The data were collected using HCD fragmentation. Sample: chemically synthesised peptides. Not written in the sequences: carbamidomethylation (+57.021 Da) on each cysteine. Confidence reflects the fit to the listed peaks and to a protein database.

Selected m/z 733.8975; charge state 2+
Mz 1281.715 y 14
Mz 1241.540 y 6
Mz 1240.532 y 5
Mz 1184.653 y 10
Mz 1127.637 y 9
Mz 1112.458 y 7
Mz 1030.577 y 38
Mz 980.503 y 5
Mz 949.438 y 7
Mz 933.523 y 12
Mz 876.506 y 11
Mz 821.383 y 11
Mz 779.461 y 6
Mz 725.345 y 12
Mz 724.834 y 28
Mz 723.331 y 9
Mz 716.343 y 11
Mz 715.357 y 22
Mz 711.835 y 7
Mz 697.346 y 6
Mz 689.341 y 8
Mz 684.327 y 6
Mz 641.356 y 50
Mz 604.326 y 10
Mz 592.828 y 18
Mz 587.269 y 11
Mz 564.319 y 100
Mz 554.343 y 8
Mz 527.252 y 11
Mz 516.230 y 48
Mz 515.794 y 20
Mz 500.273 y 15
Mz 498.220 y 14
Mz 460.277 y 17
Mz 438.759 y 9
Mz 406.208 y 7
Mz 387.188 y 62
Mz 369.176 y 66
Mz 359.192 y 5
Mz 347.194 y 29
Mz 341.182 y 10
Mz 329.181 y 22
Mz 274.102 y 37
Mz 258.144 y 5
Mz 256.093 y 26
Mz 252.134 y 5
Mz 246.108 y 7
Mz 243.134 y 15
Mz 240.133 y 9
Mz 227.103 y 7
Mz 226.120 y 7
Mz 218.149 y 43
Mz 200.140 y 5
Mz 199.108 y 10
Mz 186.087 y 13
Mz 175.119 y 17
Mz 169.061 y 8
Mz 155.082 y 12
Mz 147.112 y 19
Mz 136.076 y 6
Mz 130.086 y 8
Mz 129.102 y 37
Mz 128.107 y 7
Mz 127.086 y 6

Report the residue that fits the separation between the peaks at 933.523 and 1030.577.
Difference 97.054, in line with proline (P) (residue mass 97.053).

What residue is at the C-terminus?
Lysine, K.

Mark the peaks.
[(147.112, "y1"), (554.343, "y5"), (779.461, "y8"), (876.506, "y9"), (438.759, "y9++"), (933.523, "y10"), (1030.577, "y11"), (515.794, "y11++"), (1127.637, "y12"), (564.319, "y12++"), (1184.653, "y13"), (592.828, "y13++"), (1281.715, "y14"), (641.356, "y14++"), (186.087, "b2"), (129.102, "y1-H2O"), (130.086, "y1-NH3"), (169.061, "b2-NH3"), (226.120, "internal PGA"), (252.134, "internal PGP"), (406.208, "internal PGPPG")]

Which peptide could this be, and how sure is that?
GQPGPPGPPGAPGPRK (0.99)

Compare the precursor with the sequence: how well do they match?
Expected m/z 733.8968; deviation +1.0 ppm.